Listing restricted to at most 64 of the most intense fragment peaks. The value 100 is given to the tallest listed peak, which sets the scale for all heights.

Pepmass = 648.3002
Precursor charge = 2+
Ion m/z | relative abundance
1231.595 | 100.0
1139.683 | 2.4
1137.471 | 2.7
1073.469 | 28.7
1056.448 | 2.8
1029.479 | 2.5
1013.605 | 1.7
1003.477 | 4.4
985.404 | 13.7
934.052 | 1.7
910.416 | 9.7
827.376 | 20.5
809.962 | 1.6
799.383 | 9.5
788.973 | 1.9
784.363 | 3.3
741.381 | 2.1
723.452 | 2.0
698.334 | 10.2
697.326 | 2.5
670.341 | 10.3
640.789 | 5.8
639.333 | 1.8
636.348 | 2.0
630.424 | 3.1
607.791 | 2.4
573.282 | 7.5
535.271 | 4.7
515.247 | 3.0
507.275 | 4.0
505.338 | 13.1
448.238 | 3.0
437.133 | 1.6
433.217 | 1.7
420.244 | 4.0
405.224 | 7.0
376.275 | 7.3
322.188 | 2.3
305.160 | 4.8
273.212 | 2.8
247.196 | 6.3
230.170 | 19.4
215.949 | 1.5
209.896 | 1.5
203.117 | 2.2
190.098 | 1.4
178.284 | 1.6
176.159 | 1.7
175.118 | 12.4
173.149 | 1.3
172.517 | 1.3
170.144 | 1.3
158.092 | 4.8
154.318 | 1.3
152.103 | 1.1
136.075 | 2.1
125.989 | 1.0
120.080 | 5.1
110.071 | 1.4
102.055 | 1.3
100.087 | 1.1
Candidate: [+229.1629]-W[+31.9898]SYEM[+15.9949]FR [90%]
PTMs: a TMT 6/10/11-plex tag on the N-terminus, dioxidation on W1 and oxidation on M5
Formula: C56[13C]4H83N12[15N]O17S
Error: +0.3 ppm
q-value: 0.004
Protein: Acetyl-CoA carboxylase 1 (ACACA, A0A8C0RX08)
Protein positions: 177-183
Protein's organism: Canis lupus
Observed mass: 1294.586 Da
What each peak is: imm. E at 102.06, imm. F at 120.08, imm. Y at 136.08, y1-NH3 at 158.09, y1 at 175.12, tag ion at 230.17, y2-NH3 at 305.16, y2 at 322.19, y3-CH4SO at 405.22, a1 at 420.24, b1 at 448.24, a2 at 507.28, b2 at 535.27, a3 at 670.34, y5-CH4SO at 697.33, b3 at 698.33, y6-CH4SO at 784.36, a4 at 799.38, b4 at 827.38, b5-CH4SO at 910.42

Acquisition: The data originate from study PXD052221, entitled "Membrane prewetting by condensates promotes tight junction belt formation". Taxonomy: Canis lupus familiaris. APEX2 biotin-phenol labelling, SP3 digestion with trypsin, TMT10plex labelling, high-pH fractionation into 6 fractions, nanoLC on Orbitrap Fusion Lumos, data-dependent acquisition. The sample: strain: MDCK-II. The sample was digested using trypsin. For these measurements the instrument was Orbitrap Fusion Lumos.